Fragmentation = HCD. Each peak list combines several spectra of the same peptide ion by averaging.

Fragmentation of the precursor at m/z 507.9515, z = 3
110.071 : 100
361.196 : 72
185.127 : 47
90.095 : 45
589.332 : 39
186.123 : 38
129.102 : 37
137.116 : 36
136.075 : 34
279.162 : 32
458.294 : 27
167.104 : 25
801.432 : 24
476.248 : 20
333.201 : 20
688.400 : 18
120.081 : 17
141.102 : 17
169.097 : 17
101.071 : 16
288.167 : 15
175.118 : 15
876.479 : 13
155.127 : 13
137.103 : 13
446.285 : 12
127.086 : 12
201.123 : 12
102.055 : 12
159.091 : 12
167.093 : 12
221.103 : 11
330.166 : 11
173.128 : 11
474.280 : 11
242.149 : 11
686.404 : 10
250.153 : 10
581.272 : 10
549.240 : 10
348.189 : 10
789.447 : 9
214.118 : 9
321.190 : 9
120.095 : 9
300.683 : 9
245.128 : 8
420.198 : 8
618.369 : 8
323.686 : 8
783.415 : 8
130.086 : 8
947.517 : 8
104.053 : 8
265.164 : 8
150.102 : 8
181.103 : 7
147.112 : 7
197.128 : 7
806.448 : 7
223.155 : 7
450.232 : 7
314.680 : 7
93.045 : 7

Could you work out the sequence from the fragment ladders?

A neutral mass of 1520.833 Da follows from the precursor at m/z 507.9515 with charge 3+.

From the C-terminus, the y series, with water plus one proton (19.018) as its origin:
y1 185.127: +166.109 = R(+10.01)
y2 348.189: +163.062 = Y
y3 476.248: +128.059 = Q
y4 589.332: +113.084 = L/I
y5 688.400: +99.068 = V
y6 789.447: +101.047 = T
y7 876.479: +87.032 = S
y8 947.517: +71.038 = A
Taking the last y ion from MH+ leaves 574.32 = an open gap

b series, N-terminal residue first, counted from a proton (1.007):
b ion 361.196: +360.189 = an open gap
b ion 474.280: +113.084 = L/I

Between the cleavages of b 474.280 and y 947.517, by the precursor mass: 101.05 = T

From these steps alone: <gap 360.189>LTASTVLQYR(+10). Any L could be I.

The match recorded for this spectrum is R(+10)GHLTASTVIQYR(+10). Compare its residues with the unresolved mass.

R(+10)GH weighs 360.190, for the gap of 360.189.
Peptide mass: 1520.833 Da (calculated).

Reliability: near certain, 99%
Matched peaks:
* 101.071 = imm Q
* 110.071 = imm H
* 136.075 = imm Y
* 173.128 = internal TV-CO
* 181.103 = b3^2
* 185.127 = y1
* 201.123 = internal TV
* 242.149 = internal IQ
* 279.162 = b5-H2O^2
* 288.167 = b5^2
* 314.680 = b6-H2O^2
* 323.686 = b6^2
* 333.201 = a3
* 348.189 = y2
* 361.196 = b3
* 446.285 = a4
* 474.280 = b4
* 476.248 = y3
* 589.332 = y4
* 688.400 = y5
* 789.447 = y6
* 876.479 = y7
* 947.517 = y8